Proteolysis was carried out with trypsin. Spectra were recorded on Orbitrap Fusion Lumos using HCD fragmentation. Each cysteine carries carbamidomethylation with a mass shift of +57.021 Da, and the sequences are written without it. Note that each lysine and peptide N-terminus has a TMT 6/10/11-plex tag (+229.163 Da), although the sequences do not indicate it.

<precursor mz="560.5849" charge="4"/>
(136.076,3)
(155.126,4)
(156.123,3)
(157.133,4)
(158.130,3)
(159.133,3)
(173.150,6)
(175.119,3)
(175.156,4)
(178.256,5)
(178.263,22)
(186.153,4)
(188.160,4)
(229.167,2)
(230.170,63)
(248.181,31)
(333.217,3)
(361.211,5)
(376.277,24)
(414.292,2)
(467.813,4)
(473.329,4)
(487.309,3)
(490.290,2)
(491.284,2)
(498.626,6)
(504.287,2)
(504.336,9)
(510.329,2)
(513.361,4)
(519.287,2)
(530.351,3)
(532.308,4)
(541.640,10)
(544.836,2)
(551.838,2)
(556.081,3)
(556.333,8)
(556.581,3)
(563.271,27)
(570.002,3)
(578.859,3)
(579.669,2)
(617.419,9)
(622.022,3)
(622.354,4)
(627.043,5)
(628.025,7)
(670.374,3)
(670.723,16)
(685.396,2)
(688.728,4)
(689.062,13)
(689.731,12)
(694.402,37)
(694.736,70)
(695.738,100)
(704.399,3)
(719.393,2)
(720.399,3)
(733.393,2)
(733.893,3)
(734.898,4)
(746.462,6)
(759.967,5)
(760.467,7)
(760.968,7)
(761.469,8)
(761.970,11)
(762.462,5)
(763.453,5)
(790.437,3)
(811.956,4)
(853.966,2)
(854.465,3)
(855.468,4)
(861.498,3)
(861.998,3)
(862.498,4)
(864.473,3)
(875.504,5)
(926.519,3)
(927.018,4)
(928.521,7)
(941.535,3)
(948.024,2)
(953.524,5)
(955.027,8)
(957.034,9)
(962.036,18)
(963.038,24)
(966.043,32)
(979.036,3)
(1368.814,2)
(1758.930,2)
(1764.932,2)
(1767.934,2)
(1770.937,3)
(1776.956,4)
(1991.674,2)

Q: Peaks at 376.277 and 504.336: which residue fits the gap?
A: A residue mass of 128.059, that of glutamine (Q), matches the observed gap of 128.059.

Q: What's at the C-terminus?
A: K = lysine.

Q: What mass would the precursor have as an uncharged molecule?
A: 2238.310 Da = 4 × (m/z − 1.00728).

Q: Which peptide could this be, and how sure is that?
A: MSDSKKEELQK [very high]

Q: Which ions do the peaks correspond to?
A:
| m/z | ion |
|---|---|
| 230.170 | whole tag |
| 333.217 | a1 |
| 361.211 | b1 |
| 376.277 | y1 |
| 487.309 | y2-NH3 |
| 498.626 | b7(3+) |
| 504.287 | b5(2+) |
| 504.336 | y2 |
| 541.640 | b8(3+) |
| 556.081 | precursor-H2O(4+) |
| 556.333 | precursor-NH3(4+) |
| 556.581 | precursor-NH3(4+) 13C |
| 563.271 | b3 |
| 617.419 | y3 |
| 622.022 | b10(3+) |
| 622.354 | b10(3+) 13C |
| 627.043 | y10(3+) |
| 746.462 | y4 |
| 811.956 | b8(2+) |
| 875.504 | y5 |